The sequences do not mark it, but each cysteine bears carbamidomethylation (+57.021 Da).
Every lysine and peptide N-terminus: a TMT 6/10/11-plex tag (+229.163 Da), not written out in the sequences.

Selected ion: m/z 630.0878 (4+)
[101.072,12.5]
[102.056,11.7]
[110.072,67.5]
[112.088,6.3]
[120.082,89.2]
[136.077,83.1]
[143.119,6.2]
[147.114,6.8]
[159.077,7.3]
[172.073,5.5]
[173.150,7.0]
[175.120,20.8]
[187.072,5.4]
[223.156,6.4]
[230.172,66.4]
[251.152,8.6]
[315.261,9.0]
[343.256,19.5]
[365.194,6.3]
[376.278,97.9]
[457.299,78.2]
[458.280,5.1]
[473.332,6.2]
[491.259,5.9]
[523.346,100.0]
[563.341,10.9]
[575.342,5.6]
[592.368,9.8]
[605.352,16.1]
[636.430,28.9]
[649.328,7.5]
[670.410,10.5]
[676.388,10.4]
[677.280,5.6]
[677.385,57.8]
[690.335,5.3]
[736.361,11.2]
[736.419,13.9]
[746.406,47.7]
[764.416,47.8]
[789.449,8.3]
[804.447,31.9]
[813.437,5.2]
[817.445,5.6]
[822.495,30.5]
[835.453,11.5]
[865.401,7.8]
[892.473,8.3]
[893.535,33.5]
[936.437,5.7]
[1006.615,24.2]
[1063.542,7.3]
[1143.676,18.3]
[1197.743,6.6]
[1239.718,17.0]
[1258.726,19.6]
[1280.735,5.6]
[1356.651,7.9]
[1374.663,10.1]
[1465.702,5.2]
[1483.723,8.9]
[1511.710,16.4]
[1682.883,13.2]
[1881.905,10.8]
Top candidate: LNYGSAGNGSSHHLAGELFK
Certainty: 99%
Alternative assignments: -
Calculated monoisotopic mass: 2516.3178 Da; Matched intensity: 81%; From protein: Probable extra-cytoplasmic solute receptor (H16_A2980, Q0K7G5); Residues: 167-186; Organism: Cupriavidus necator; Precursor neutral mass: 2516.322 Da; Stretches of unproven order: Y3-G4, N8-G9, G16-E17
Fragment ions: y1 (376.28); y2 (523.35); y3 (636.43); y5 (822.50); y6 (893.54); y7 (1006.62); y8 (1143.68); y9 (1280.74); y13^2 (813.44); y14 (1682.88); b1 (343.26); b2 (457.30); b4 (677.39); b5 (764.42); b6 (835.45); b7 (892.47); b9 (1063.54); b12 (1374.66); b13 (1511.71); b17 (1881.91); y8-H2O^2 (563.34); b5-H2O (746.41); b6-H2O (817.45); b12-H2O (1356.65); a1 (315.26); a3 (592.37); a5 (736.42); a13 (1483.72); int(SA) (159.08); int(GN) (172.07); int(GE) (187.07); int(HL-CO) (223.16); int(HL) (251.15); immonium E (102.06); immonium H (110.07); immonium F (120.08); immonium Y (136.08); whole tag (230.17)

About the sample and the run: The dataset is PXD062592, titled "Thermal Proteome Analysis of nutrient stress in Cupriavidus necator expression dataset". Species: Cupriavidus necator H16. Digestion protease: trypsin. Acquired on Q Exactive. Peaks come from MaxQuant's processed lists, in which most multiply charged fragments are given as 1+.